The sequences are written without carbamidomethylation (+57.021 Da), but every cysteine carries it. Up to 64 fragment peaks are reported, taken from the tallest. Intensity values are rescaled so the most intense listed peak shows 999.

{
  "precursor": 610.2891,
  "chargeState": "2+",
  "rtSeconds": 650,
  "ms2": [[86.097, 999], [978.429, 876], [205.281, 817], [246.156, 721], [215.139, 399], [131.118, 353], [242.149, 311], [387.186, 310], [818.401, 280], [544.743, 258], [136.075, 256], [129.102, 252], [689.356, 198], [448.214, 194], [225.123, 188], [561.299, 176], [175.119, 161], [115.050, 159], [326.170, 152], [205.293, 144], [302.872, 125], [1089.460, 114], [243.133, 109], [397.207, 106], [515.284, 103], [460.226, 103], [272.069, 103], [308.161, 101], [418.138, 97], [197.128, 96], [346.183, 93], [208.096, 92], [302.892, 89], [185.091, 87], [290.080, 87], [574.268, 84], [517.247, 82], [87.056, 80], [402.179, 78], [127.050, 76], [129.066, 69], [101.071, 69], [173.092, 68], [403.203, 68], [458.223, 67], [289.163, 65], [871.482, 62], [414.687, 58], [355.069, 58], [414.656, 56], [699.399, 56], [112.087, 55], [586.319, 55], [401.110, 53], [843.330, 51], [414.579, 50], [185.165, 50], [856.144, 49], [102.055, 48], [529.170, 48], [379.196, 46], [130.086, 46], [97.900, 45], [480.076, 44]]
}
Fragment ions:
ion	m/z
y1	175.119
y2	246.156
y4	448.214
y5	561.299
y6	689.356
y7	818.401
y8	978.429
b2	242.149
b3	402.179
y9-NH3	1089.460
y9-H2O²⁺	544.743
b2-NH3	225.123
internal-CE-H2O	272.069
internal-CE	290.080
internal-LSDA	387.186
internal-QCE	418.138
internal-EQLS	458.223
imm L/I	86.097
imm Q	101.071
imm E	102.055
imm R-NH3	112.087
ID: IQCEQLSDAR
Match probability: 99%
Precursor error: -2.2 ppm | Intensity explained: 52% | Backbone bonds with an ion: 7 of 9 | Taxon: Mus musculus | Measured neutral mass: 1218.564 Da | Termini: one end was not made by the enzyme | Stretches of unproven order: I1-Q2, S7-D8

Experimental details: Biological source: Mus musculus. Conditions of this sample: genotype: wild type; treatment: IgG control pull-down. Proteins were cut into peptides with trypsin. MS2 spectra: HCD, acquired on Q Exactive.